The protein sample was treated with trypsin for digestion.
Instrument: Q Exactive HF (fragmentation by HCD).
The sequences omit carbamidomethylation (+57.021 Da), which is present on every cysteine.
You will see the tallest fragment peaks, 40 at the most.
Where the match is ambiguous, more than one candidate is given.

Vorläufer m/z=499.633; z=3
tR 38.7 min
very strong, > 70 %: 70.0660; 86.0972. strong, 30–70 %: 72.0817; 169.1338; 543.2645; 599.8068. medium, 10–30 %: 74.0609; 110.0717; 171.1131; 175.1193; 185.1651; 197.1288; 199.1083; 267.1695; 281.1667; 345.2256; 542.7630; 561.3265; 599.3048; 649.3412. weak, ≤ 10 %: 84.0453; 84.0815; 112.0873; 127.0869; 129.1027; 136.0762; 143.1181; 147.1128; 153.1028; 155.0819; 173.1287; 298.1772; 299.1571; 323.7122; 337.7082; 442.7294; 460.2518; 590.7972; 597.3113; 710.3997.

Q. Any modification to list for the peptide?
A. The answer is no.

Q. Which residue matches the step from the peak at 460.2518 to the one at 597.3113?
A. A residue mass of 137.0589, that of histidine (H), matches the observed gap of 137.0595.

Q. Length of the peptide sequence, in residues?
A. It contains 13 residues.

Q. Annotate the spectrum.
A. 70.07: P immonium, 86.10: L/I immonium, 110.07: H immonium, 112.09: R-NH3 immonium, 143.12: a2, 153.10: b2-H2O, 171.11: b2, 175.12: y1, 281.17: b5++, 299.16: y5++, 337.71: b6++, 345.23: y3, 460.25: y4, 561.33: b5, 597.31: y5, 710.40: y6

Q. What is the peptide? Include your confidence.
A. GLRPHLLIHDGIR
Confidence in the match: very strong, 99%
Alternative assignments: none in contention